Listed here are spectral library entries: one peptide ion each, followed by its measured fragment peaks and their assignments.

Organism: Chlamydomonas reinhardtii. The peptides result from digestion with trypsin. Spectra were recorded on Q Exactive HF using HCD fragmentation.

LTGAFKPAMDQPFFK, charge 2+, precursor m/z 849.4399
1227.555 71 | 1208.613 97 y10 | 1161.603 152 | 1160.579 98 b11 | 1080.519 659 y9 |
1048.529 186 | 1033.489 66 | 1032.514 88 b10 | 1031.471 71 | 947.479 76 |
886.431 99 | 878.438 82 | 833.414 473 | 832.429 137 | 818.389 72 |
816.395 70 | 800.428 71 | 779.367 979 | 765.353 82 | 762.337 124 |
761.366 79 | 718.390 294 | 705.311 65 | 666.369 83 y5 | 666.286 90 |
664.340 785 | 650.337 96 | 649.342 192 y5-NH3 | 648.351 91 | 647.313 123 |
636.349 251 | 619.321 117 | 605.304 612 | 604.813 63 y10 2+ | 577.311 112 |
551.254 792 | 543.228 84 | 538.302 456 y4 | 534.227 280 | 523.262 130 |
506.237 165 | 503.274 89 | 497.247 138 | 491.262 344 | 490.269 115 b5 |
480.219 244 | 472.254 64 b5-H2O | 463.268 129 | 462.272 164 a5 | 457.204 82 |
441.251 81 y3 | 439.230 109 | 437.214 383 | 411.226 105 | 409.220 249 |
392.197 68 int(PFF) | 387.205 72 | 381.152 72 | 377.183 137 int(TGAF) | 365.193 105 |
349.188 90 | 344.120 134 | 343.198 232 b4 | 315.202 173 a4 | 311.171 106 |
296.197 108 | 294.181 306 y2 | 276.170 408 y2-H2O | 274.122 288 | 272.161 95 b3 |
267.109 105 | 260.197 114 | 254.149 179 b3-H2O | 252.109 301 | 245.130 118 |
243.110 64 | 242.149 64 | 230.113 234 int(TGA) | 230.078 127 | 228.135 144 |
217.134 94 | 215.139 174 b2 | 213.160 63 | 200.139 135 | 197.128 390 b2-H2O |
187.144 128 a2 | 182.081 88 | 175.120 106 | 169.134 198 | 159.092 116 |
147.113 293 y1 | 147.101 172 | 136.075 121 | 131.118 87 | 130.086 173 y1-NH3 |
129.102 999 y1-H2O | 120.081 422 F immonium | 110.072 608 | 102.055 93 | 101.071 87 Q immonium
Confidence: 0.99

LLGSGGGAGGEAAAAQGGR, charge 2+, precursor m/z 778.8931
1608.077 211 | 1330.594 491 y17 | 1186.546 419 y15 | 1129.524 297 y14 | 1072.511 268 y13 |
1015.488 211 y12 | 1000.563 219 | 945.447 407 | 944.455 886 y11 | 887.421 476 y10 |
761.383 209 | 735.400 271 | 719.650 180 | 701.364 477 y8 | 630.329 265 y7 |
559.294 474 y6 | 507.250 173 | 492.243 324 | 488.260 443 y5 | 479.261 214 |
417.223 240 y4 | 403.195 178 | 385.182 193 | 379.160 285 | 369.309 157 |
369.149 220 | 368.799 192 | 329.157 186 | 291.145 486 | 289.161 291 y3 |
255.123 165 | 228.134 228 | 227.175 415 b2 | 219.086 401 | 215.128 155 |
208.767 149 | 201.076 286 | 199.180 906 a2 | 189.113 157 | 183.065 392 |
175.228 149 | 175.119 701 y1 | 163.060 280 | 147.102 999 | 145.050 767 |
140.669 171 | 139.111 133 | 129.091 185 | 127.039 581 | 111.780 143 |
110.071 656 | 109.029 365
Confidence: 0.99

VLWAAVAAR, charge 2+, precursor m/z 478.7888
857.493 59 y8 | 783.594 55 | 744.415 905 y7 | 654.453 49 | 558.335 842 y6 |
504.276 64 | 487.298 543 y5 | 416.261 212 y4 | 399.236 62 b3 | 372.121 74 |
364.198 182 y7-NH3 2+ | 355.068 54 | 329.161 76 int(WAA) | 317.194 69 y3 | 315.108 55 |
302.059 95 | 301.058 74 | 300.168 190 y3-NH3 | 300.061 133 | 299.063 63 |
298.103 76 | 297.100 53 | 296.103 63 | 272.175 63 | 258.124 119 int(WA) |
253.120 54 | 246.156 53 y2 | 242.148 81 int(AAV) | 242.093 63 | 241.094 161 |
240.096 142 | 239.096 71 | 230.149 49 | 230.128 177 int(WA-CO) | 229.155 131 |
229.131 57 y2-NH3 | 228.041 43 | 227.041 80 | 226.043 45 | 219.113 55 |
213.159 260 b2 | 201.600 42 | 199.181 108 | 196.145 68 | 185.165 811 a2 |
175.119 282 y1 | 170.060 155 | 169.052 49 | 167.056 59 | 166.086 60 |
159.092 999 W immonium | 147.102 141 | 141.102 73 | 136.076 88 | 132.081 75 |
130.065 74 | 129.102 124 | 127.087 90 | 120.081 328 | 111.515 41 |
110.072 102
Confidence: 0.99

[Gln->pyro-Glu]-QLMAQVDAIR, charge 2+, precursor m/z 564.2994
942.587 155 | 903.463 28 y8 | 868.518 52 | 830.497 47 | 829.505 162 |
772.431 274 y7 | 771.464 28 | 757.448 22 | 755.405 36 y7-NH3 | 737.392 62 |
716.419 265 | 701.394 336 y6 | 684.370 136 y6-NH3 | 683.395 92 | 647.354 79 |
622.314 30 | 601.391 58 | 573.335 515 y5 | 570.314 172 | 550.293 43 |
546.268 60 | 542.317 39 | 532.268 24 | 496.734 67 | 487.729 38 |
485.244 22 | 474.267 336 y4 | 472.349 54 | 471.246 72 | 457.229 204 |
434.766 59 | 429.235 24 | 427.202 103 b4 | 397.171 23 | 373.281 103 |
359.240 321 y3 | 358.161 83 | 356.208 21 | 356.164 566 b3 | 344.145 187 |
342.198 113 y6-H2O 2+ | 331.143 54 int(MAQ) | 300.192 115 | 288.202 59 y2 | 285.136 44 |
280.166 49 | 271.177 32 y2-NH3 | 260.197 115 | 255.171 25 | 245.129 41 |
245.078 61 | 233.132 58 | 229.119 53 | 227.175 83 | 225.124 31 b2 |
220.112 21 | 217.134 49 | 215.139 22 | 213.159 30 | 211.144 32 |
203.085 65 | 201.123 39 | 200.103 148 | 199.180 225 | 197.129 60 a2 |
187.144 26 | 187.108 539 | 186.088 24 | 185.166 26 | 185.129 27 |
185.092 51 | 183.150 22 | 183.113 54 | 183.077 30 | 175.119 396 y1 |
175.090 85 | 173.128 21 | 171.113 23 | 169.134 41 | 166.086 38 |
159.113 999 | 159.092 41 | 159.077 23 | 158.092 69 y1-NH3 | 157.133 34 |
147.113 102 | 147.102 47 | 143.118 38 | 136.076 153 | 130.086 48 |
130.069 26 | 129.103 97 | 120.081 195 | 116.071 23 | 114.092 56 |
112.087 27 R-NH3 immonium | 110.072 197 | 104.053 752 M immonium | 104.046 27 | 101.072 79 Q immonium
Confidence: 0.99